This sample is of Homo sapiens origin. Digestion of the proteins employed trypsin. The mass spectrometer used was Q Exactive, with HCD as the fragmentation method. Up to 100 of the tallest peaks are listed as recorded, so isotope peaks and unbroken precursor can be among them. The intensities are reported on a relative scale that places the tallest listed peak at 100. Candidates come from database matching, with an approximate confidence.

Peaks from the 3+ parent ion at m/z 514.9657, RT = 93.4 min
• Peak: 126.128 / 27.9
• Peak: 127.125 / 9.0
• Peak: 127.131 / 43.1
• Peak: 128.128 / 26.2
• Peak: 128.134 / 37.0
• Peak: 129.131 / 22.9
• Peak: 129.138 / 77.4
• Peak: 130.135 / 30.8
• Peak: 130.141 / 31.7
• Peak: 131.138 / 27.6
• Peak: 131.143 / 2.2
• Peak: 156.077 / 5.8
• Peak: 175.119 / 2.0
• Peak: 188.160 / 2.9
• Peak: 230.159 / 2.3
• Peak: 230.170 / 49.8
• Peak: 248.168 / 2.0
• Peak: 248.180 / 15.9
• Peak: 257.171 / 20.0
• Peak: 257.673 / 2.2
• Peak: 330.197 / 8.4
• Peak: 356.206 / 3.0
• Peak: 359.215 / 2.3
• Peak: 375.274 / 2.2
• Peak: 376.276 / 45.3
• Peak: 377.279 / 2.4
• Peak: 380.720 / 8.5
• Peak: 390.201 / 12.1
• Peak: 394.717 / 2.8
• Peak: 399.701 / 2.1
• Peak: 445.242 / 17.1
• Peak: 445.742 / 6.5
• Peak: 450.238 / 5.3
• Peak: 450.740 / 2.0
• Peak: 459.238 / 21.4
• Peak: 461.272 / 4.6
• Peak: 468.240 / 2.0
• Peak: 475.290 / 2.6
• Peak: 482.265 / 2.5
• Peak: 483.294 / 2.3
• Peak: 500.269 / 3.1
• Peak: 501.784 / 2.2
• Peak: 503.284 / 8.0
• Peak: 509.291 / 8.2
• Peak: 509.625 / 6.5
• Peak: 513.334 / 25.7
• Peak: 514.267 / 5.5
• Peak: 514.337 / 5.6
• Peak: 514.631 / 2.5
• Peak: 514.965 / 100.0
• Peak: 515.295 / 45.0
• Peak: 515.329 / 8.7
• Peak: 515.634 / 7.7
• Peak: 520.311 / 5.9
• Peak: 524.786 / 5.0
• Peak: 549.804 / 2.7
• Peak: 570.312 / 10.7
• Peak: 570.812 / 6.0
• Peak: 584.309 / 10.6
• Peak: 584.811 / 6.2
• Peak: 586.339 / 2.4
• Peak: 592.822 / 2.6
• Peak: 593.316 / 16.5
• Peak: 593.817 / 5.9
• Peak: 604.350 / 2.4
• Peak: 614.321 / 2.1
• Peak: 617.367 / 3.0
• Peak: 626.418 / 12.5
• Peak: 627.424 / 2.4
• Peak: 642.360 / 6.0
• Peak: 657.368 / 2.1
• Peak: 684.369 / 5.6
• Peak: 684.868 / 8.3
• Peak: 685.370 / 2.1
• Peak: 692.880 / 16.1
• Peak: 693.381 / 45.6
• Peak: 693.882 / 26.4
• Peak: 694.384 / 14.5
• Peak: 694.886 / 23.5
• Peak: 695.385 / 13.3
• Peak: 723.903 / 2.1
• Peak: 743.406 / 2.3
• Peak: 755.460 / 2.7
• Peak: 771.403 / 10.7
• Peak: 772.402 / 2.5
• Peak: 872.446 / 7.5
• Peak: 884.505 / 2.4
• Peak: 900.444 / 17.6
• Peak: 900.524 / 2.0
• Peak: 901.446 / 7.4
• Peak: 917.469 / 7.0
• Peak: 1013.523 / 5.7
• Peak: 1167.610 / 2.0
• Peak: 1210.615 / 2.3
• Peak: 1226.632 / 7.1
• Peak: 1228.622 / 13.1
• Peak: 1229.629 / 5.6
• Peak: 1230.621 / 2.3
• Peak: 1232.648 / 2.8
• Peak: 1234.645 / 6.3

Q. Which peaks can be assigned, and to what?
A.
376.276	y1
513.334	y2
257.171	y2++
626.418	y3
755.460	y4
884.505	y5
390.201	b1
503.284	b2
330.197	b3++
394.717	b4++
917.469	b5
459.238	b5++
1167.610	b7
584.309	b7++
642.360	b3-NH3
771.403	b4-NH3
900.444	b5-NH3
450.238	b5-H2O++
1013.523	b6-NH3
475.290	a2
509.291	precursor-NH3+++
514.965	precursor+++
230.170	intact tag
126.128	tag reporter
127.125	tag reporter
127.131	tag reporter
128.128	tag reporter
128.134	tag reporter
129.131	tag reporter
129.138	tag reporter
130.135	tag reporter
130.141	tag reporter
131.138	tag reporter
131.143	tag reporter
257.673	y2++ M+1
377.279	y1 M+1
450.740	b5-H2O++ M+1
509.625	precursor-NH3+++ M+1
514.337	y2 M+1
515.295	precursor+++ M+1
515.634	precursor+++ M+2
584.811	b7++ M+1
627.424	y3 M+1
772.402	b4-NH3 M+1
901.446	b5-NH3 M+1

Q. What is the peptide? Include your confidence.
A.
1. [TMT6plex]-C[Carbamidomethyl]LREEIHK[TMT6plex], confident

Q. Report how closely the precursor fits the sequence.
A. With a calculated m/z of 514.9657, the error comes to -0.1 ppm.

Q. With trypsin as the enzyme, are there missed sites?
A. 1 found, after R3.

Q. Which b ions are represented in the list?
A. b1, b2, b3, b4, b5 and b7.

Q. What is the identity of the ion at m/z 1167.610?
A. The peak at m/z 1167.610 comes from b7, that is, the first 7 residues (CLREEIH), charge 1+.